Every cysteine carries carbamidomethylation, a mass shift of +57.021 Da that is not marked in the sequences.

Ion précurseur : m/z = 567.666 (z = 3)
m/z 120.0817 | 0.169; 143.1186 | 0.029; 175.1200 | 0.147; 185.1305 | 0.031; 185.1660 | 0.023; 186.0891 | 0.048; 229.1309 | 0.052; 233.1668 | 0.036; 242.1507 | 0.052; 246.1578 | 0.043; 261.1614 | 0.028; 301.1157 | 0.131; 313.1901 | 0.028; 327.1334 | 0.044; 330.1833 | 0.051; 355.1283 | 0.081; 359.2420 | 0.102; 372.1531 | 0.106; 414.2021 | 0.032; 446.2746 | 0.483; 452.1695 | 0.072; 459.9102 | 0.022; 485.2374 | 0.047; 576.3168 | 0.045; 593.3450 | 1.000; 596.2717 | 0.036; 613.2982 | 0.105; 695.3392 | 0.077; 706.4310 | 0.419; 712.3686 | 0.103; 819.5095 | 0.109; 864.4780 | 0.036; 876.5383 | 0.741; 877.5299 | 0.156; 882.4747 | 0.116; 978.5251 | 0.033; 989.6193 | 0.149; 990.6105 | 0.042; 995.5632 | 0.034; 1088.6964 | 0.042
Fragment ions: 175.1200 y1 +R | 246.1578 y2 +A | 359.2420 y3 +L | 446.2746 y4 +S | 593.3450 y5 +F | 706.4310 y6 +L | 819.5095 y7 +L | 876.5383 y8 +G | 989.6193 y9 +L | 1088.6964 y10 +V | 186.0891 b2 +AN | 301.1157 b3 +D | 372.1531 b4 +A | 485.2374 b5 +L | 613.2982 b6 +Q | 712.3686 b7 +V | 882.4747 b9 +LG | 995.5632 b10 +L | 229.1309 y2-NH3 | 576.3168 y5-NH3 | 355.1283 b4-NH3 | 596.2717 b6-NH3 | 695.3392 b7-NH3 | 978.5251 b10-NH3 | 185.1305 AL internal | 233.1668 LF-CO internal | 242.1507 LQ internal | 261.1614 LF internal | 313.1901 ALQ internal | 414.2021 NDAL internal | 120.0817 imm. F
Proposed sequence: ANDALQVLGLLFSLAR
Match confidence: secure
PTMs: none | Chemical formula: C77H129N21O22 | Monoisotopic mass: 1699.9621 Da | Intensity explained: 91% | Bond coverage: 14 of 15 | Protein: Receptor tyrosine-protein kinase erbB-3 (ERBB3, P21860) | Protein positions: 3-18 | Measured neutral mass: 1699.976 Da | Stretches of unproven order: A1-N2

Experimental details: Source organism: Homo sapiens. enzyme=trypsin. The fragmentation method was HCD.